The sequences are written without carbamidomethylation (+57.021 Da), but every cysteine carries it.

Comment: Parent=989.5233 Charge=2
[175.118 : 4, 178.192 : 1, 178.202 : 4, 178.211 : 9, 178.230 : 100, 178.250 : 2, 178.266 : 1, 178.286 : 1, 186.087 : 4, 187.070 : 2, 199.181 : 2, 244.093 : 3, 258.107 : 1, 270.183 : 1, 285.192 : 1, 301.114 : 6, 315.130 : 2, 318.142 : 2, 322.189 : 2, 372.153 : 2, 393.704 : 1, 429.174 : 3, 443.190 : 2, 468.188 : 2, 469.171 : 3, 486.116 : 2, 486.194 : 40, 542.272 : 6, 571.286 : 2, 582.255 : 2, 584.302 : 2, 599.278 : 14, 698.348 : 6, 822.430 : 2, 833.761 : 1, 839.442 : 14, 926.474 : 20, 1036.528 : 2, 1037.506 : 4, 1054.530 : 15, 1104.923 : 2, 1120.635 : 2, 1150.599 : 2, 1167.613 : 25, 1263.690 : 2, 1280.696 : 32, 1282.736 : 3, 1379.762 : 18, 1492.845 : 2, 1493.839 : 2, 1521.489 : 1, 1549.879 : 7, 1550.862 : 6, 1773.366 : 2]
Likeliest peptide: [Carbamyl]-AADQGLVILQSPTVGYFR (85%); else another sequence or form (15%)
Elemental formula: C89H140N24O27 | Monoisotopic mass: 1977.0320 Da | Precursor mass error: +0.0 ppm | Intensity explained: 62% | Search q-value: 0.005 | Neutral mass: 1977.032 Da | Residues whose order the peaks leave open: A1-A2, P12-V14, G15-Y16
Interpreted peaks:
[175.118 : 4 (y1), 178.192 : 1 (?), 178.202 : 4 (?), 178.211 : 9 (?), 178.230 : 100 (?), 178.250 : 2 (?), 178.266 : 1 (?), 178.286 : 1 (?), 186.087 : 4 (b2), 187.070 : 2 (internal AD), 199.181 : 2 (?), 244.093 : 3 (internal DQ), 258.107 : 1 (?), 270.183 : 1 (internal GLV), 285.192 : 1 (?), 301.114 : 6 (b3), 315.130 : 2 (internal ADQ), 318.142 : 2 (?), 322.189 : 2 (y2), 372.153 : 2 (internal ADQG), 393.704 : 1 (?), 429.174 : 3 (b4), 443.190 : 2 (?), 468.188 : 2 (b5-H2O), 469.171 : 3 (b5-NH3), 486.116 : 2 (?), 486.194 : 40 (b5), 542.272 : 6 (y4), 571.286 : 2 (a6), 582.255 : 2 (b6-NH3), 584.302 : 2 (y10²⁺), 599.278 : 14 (b6), 698.348 : 6 (b7), 822.430 : 2 (?), 833.761 : 1 (?), 839.442 : 14 (y7), 926.474 : 20 (y8), 1036.528 : 2 (y9-H2O), 1037.506 : 4 (y9-NH3), 1054.530 : 15 (y9), 1104.923 : 2 (?), 1120.635 : 2 (?), 1150.599 : 2 (y10-NH3), 1167.613 : 25 (y10), 1263.690 : 2 (y11-NH3), 1280.696 : 32 (y11), 1282.736 : 3 (?), 1379.762 : 18 (y12), 1492.845 : 2 (y13), 1493.839 : 2 (y13 iso1), 1521.489 : 1 (?), 1549.879 : 7 (y14), 1550.862 : 6 (?), 1773.366 : 2 (?)]

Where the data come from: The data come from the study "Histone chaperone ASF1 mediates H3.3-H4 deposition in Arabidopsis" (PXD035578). This one is from Arabidopsis thaliana. The sample: strain: Col-0; method: IP-MS, 140 min gradient, Orbitrap. The proteins underwent trypsin digestion. The data were collected using HCD fragmentation.